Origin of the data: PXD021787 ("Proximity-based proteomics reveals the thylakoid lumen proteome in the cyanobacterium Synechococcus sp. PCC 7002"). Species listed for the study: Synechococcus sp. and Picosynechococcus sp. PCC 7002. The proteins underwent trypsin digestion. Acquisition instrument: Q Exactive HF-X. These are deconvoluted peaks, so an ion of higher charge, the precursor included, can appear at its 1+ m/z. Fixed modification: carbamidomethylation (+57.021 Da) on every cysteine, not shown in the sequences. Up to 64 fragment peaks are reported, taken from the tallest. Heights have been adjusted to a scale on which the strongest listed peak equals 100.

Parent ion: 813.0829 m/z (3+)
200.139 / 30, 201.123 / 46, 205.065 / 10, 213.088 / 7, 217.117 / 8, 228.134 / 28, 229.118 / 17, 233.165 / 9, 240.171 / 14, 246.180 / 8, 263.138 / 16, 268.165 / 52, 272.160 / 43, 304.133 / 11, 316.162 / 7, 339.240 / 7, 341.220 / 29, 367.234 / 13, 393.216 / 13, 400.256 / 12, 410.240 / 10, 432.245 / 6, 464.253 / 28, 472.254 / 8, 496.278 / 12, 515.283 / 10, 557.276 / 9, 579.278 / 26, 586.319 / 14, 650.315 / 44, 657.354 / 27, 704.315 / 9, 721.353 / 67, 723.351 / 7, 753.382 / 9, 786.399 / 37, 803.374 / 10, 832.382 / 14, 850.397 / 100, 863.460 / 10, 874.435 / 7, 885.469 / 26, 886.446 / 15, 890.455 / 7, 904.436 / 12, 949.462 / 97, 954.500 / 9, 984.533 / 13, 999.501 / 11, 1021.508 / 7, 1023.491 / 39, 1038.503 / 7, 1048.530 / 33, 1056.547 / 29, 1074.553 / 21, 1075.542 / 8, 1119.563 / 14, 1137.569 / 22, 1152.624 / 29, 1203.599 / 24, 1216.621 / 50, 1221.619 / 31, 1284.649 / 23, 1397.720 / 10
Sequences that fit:
1. SIAVGM(ox)VETLGFPAVVEAADAM(ox)VK (prob. 99%)
Mods: oxidation on M6 and oxidation on M22
Elemental formula: C107H177N25O35S2
Theoretical neutral mass: 2436.2280 Da
Error: -0.5 ppm
Cleavages seen: 15 of 23
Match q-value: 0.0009
Protein match: Carboxysome shell protein CcmK (ccmK, O30709)
Residues: 2-25
Peaks accounted for: 201.123 [b2], 205.065 [GM(ox) internal], 228.134 [AVG internal], 229.118 [VE internal], 246.180 [y2], 268.165 [PAV internal], 272.160 [b3], 304.133 [VGM(ox) internal], 341.220 [IAVG internal], 367.234 [PAVV internal], 393.216 [y3], 400.256 [y4-CH4SO], 410.240 [b5-H2O], 464.253 [y4], 496.278 [PAVVE internal], 515.283 [y5-CH4SO], 557.276 [b6-H2O], 579.278 [y5], 586.319 [y6-CH4SO], 650.315 [y6], 657.354 [y7-CH4SO], 721.353 [y7], 786.399 [y8-CH4SO], 832.382 [y8-H2O], 850.397 [y8], 885.469 [y9-CH4SO], 904.436 [b9], 949.462 [y9], 984.533 [y10-CH4SO], 1048.530 [y10], 1056.547 [b11-H2O], 1074.553 [b11], 1119.563 [y11], 1152.624 [y12-CH4SO], 1203.599 [b12-H2O], 1216.621 [y12], 1221.619 [b12]